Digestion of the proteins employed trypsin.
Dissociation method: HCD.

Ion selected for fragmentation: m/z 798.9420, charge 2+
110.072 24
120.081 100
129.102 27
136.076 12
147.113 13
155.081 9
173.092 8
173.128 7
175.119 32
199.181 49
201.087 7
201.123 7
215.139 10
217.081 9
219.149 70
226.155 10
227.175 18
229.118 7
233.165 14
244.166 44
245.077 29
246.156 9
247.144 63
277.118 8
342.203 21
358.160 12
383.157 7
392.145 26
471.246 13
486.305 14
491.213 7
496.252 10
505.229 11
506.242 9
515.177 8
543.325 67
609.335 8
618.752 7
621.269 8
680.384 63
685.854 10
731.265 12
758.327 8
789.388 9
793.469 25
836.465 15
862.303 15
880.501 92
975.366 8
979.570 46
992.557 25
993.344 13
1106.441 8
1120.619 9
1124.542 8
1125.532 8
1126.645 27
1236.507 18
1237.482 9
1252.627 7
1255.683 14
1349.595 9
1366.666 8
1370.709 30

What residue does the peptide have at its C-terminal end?
Arginine (R).

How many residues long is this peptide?
Peptide length = 14 residues.

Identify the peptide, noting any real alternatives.
LLDEFVSLHGPTLR - very strong

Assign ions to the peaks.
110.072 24 immonium H
120.081 100 immonium F
129.102 27 n/a
136.076 12 n/a
147.113 13 n/a
155.081 9 int(GP)
173.092 8 n/a
173.128 7 int(SL-CO)
175.119 32 y1
199.181 49 a2
201.087 7 n/a
201.123 7 int(SL)
215.139 10 int(TL)
217.081 9 int(DE-CO)
219.149 70 int(FV-CO)
226.155 10 n/a
227.175 18 b2
229.118 7 int(LD)
233.165 14 n/a
244.166 44 n/a
245.077 29 int(DE)
246.156 9 n/a
247.144 63 int(FV)
277.118 8 int(EF)
342.203 21 b3
358.160 12 int(LDE)
383.157 7 n/a
392.145 26 int(DEF)
471.246 13 b4
486.305 14 y4
491.213 7 int(DEFV)
496.252 10 n/a
505.229 11 int(LDEF)
506.242 9 n/a
515.177 8 n/a
543.325 67 y5
609.335 8 n/a
618.752 7 n/a
621.269 8 n/a
680.384 63 y6
685.854 10 y12 2+
731.265 12 n/a
758.327 8 n/a
789.388 9 n/a
793.469 25 y7
836.465 15 n/a
862.303 15 n/a
880.501 92 y8
975.366 8 n/a
979.570 46 y9
992.557 25 n/a
993.344 13 n/a
1106.441 8 n/a
1120.619 9 n/a
1124.542 8 n/a
1125.532 8 n/a
1126.645 27 y10
1236.507 18 n/a
1237.482 9 n/a
1252.627 7 n/a
1255.683 14 y11
1349.595 9 n/a
1366.666 8 n/a
1370.709 30 y12